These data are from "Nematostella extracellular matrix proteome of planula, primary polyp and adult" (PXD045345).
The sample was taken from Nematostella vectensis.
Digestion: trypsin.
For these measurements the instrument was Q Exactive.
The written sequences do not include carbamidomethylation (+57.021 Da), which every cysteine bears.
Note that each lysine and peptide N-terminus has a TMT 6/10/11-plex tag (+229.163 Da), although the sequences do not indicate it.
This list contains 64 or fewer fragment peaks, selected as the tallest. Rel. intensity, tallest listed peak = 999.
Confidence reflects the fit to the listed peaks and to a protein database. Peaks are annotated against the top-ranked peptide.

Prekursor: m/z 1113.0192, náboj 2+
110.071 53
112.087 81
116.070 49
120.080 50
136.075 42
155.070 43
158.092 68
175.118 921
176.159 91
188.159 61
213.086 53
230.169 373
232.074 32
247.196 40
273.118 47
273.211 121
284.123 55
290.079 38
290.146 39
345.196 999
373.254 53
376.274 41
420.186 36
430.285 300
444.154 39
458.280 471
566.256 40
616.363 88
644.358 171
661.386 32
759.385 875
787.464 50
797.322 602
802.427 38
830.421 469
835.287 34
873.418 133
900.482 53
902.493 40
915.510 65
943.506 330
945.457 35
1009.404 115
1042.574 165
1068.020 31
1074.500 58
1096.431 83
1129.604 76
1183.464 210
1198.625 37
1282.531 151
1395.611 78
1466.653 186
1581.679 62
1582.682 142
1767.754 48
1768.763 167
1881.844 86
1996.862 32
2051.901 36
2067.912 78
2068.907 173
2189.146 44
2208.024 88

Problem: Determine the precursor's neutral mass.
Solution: The neutral mass is 2224.024 Da, from (m/z − 1.00728) × 2.

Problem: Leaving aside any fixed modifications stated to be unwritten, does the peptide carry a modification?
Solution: Modifications to report: none.

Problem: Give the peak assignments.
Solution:
175.118: y1 +R
290.146: y2 +D
566.256: y4 +EF
797.322: y6 +AC
1009.404: y8 +PD
1096.431: y9 +S
1183.464: y10 +S
1282.531: y11 +V
1395.611: y12 +L
1466.653: y13 +A
1581.679: y14 +D
1767.754: y15 +W
345.196: b1 +D
458.280: b2 +I
644.358: b3 +W
759.385: b4 +D
830.421: b5 +A
943.506: b6 +L
1042.574: b7 +V
1129.604: b8 +S
158.092: y1-NH3
273.118: y2-NH3
420.186: y3-NH3
1198.625: b9-H2O
430.285: a2
616.363: a3
802.427: a5
915.510: a6
213.086: PD internal
232.074: AC internal
284.123: PDA internal
290.079: CE internal
444.154: PDAC internal
112.087: R-NH3 immonium
120.080: F immonium
230.169: intact tag

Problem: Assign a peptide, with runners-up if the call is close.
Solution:
1. DIWDALVSSPDACEFDR | 0.99